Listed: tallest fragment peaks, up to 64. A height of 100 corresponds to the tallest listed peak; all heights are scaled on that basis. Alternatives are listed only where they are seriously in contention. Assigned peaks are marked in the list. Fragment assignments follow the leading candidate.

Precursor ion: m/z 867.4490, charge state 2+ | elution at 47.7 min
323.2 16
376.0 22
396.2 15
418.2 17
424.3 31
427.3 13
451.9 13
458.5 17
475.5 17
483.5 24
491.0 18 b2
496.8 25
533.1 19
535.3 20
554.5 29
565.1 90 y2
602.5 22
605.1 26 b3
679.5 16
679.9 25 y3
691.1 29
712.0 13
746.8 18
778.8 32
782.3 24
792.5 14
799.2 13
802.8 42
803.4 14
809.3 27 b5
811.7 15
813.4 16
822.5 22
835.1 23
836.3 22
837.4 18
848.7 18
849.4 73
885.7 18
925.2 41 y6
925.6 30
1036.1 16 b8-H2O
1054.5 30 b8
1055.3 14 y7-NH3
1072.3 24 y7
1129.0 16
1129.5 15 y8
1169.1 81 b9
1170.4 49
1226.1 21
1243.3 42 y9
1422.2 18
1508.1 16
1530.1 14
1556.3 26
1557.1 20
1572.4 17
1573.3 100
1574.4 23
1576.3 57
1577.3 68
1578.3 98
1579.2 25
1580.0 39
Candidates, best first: {"[TMTpro]-GENGFGSTDNK[TMTpro]": 0.98}
Formula: C61[13C]14H118N16[15N]4O26 | Matched intensity: 25% | Cleavages seen: 6 of 10 | Protein match: dUTP diphosphatase (22.1, B6V2T0) | Taxon: Bacillus phage | Observed mass: 1732.883 Da

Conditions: Source species: Bacillus phage SPO1. The sample: material: phage-infected cell lysate; extract: soluble protein after heat treatment (PISA); multiplexed conditions: buffer control, 3′3′-cGAMP 200 µM, 3′3′-cGG 200 µM; heat gradient 48–58 °C. Protein cleavage by trypsin. Peptides were fragmented with CID and the spectra were recorded on Orbitrap Eclipse. Fragment tolerance: 0.5 m/z.